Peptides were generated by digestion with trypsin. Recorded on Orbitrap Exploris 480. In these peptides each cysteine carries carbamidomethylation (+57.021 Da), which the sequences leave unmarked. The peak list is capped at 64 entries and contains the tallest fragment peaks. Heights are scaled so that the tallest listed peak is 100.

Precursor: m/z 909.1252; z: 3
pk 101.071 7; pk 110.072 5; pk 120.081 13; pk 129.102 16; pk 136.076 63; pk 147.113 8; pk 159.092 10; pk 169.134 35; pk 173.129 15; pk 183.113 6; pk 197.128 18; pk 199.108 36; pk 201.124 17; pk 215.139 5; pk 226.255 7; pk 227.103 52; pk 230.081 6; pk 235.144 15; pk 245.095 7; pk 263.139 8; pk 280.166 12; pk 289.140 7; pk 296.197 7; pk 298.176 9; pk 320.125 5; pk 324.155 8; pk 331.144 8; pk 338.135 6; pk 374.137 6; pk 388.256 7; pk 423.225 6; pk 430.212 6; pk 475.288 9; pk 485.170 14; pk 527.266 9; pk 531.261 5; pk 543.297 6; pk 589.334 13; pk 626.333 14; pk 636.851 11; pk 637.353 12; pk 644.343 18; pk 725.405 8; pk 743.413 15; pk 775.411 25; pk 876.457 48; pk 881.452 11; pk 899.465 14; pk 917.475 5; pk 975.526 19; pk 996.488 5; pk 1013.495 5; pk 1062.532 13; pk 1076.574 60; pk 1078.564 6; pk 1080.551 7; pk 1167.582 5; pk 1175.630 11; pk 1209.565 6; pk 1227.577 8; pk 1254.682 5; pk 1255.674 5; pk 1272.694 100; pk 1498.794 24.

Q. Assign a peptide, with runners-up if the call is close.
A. VTLGCLVSSYM[Oxidation]PEPVTVTWNSGALK - confident

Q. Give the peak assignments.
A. 129.102: y1-H2O+, 136.076: immonium Y, 147.113: y1+, 159.092: immonium W, 169.134: int PV-CO, 173.129: a2+, 183.113: b2-H2O+, 197.128: int PV, 199.108: int PE-CO, 201.124: b2+, 215.139: int TL, 227.103: int PE, 245.095: int M[Oxidation]P, 280.166: int PVT-H2O, 296.197: b3-H2O+, 298.176: int PVT, 320.125: int SSY-H2O, 324.155: int PEP, 331.144: int LGC, 338.135: int SSY, 374.137: int M[Oxidation]PE, 388.256: y4+, 423.225: int PEPV, 430.212: int GCLV, 475.288: y5+, 485.170: int SSYM[Oxidation], 531.261: b5+, 589.334: y6+, 626.333: b6-H2O+, 636.851: y12++, 637.353: y12++ isotope, 644.343: b6+, 725.405: b7-H2O+, 743.413: b7+, 775.411: y7+, 876.457: y8+, 899.465: b9-H2O+, 917.475: b9+, 975.526: y9+, 1062.532: b10-H2O+, 1076.574: y10+, 1209.565: b11-H2O+, 1227.577: b11+, 1254.682: y12-H2O+, 1255.674: y12-NH3+, 1272.694: y12+, 1498.794: y14+

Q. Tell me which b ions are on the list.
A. b2, b5, b6, b7, b9 and b11.

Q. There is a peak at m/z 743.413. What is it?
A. What appears at m/z 743.413 is b7+, namely the first 7 residues (VTLGCLV), charge 1+.